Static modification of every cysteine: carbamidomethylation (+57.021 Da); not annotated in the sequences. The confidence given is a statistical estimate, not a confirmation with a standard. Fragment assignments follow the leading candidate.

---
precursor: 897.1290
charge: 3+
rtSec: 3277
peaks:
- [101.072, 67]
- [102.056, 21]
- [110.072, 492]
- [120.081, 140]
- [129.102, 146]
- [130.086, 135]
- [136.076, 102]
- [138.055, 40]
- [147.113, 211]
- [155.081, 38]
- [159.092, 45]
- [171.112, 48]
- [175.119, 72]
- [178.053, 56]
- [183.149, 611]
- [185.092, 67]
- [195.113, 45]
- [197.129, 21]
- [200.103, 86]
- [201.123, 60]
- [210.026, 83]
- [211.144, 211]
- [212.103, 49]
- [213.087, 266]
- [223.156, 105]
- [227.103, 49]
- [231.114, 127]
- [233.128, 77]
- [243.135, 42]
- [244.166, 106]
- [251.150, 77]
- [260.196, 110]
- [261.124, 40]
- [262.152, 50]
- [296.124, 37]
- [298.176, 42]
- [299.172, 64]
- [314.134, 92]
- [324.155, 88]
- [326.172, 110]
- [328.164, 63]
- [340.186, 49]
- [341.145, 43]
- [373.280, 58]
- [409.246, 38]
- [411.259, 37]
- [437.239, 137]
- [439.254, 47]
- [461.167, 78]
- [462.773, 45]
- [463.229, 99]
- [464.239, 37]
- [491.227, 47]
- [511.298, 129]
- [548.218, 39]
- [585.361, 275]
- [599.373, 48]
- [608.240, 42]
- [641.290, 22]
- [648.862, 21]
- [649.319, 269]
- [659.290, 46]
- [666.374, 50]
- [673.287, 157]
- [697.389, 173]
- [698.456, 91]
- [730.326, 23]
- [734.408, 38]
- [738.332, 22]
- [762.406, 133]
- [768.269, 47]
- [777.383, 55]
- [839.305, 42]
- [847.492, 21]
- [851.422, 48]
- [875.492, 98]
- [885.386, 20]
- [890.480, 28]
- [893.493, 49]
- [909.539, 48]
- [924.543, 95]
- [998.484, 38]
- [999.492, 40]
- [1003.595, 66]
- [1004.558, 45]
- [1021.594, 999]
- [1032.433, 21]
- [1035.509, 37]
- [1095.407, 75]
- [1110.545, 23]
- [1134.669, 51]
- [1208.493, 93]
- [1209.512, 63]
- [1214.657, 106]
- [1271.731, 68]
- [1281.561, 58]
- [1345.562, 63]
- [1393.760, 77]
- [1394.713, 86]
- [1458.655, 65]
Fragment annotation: imm. Q (101.072) | imm. E (102.056) | imm. H (110.072) | imm. F (120.081) | y(1)-H2O+ (129.102) | y(1)-NH3+ (130.086) | y(1)+ (147.113) | a(2)+ (183.149) | int. PD-CO (185.092) | int. PP (195.113) | int. AQ (200.103) | b(2)+ (211.144) | int. PD (213.087) | int. IH-CO (223.156) | int. PE (227.103) | int. EL (243.135) | int. IH (251.150) | y(2)+ (260.196) | int. PDT-H2O (296.124) | int. PDT (314.134) | int. PPE (324.155) | int. LPD (326.172) | int. AQQ (328.164) | int. PEL (340.186) | y(3)+ (373.280) | int. IPPE (437.239) | int. LPDI (439.254) | int. PDTM[Oxidation] (461.167) | y(8)++ (462.773) | y(9)++ (511.298) | y(5)+ (585.361) | int. PDTM[Oxidation]F (608.240) | int. PPELPD (649.319) | int. PDTM[Oxidation]FC (768.269) | y(15)-H2O++ (847.492) | y(8)+ (924.543) | y(9)-H2O+ (1003.595) | y(9)-NH3+ (1004.558) | y(9)+ (1021.594) | y(10)+ (1134.669) | y(11)+ (1271.731)
First choice: PLPDTM[Oxidation]FCAQQIHIPPELPDILK [90%]
Molecular formula: C122H193N29O35S2
Calculated monoisotopic mass: 2688.3655 Da
Mass error: -0.1 ppm
Matched intensity: 62%

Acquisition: Sample from Homo sapiens. The sample: material: ejaculated spermatozoa. Digestion protease: trypsin. Peptide fragmentation: HCD.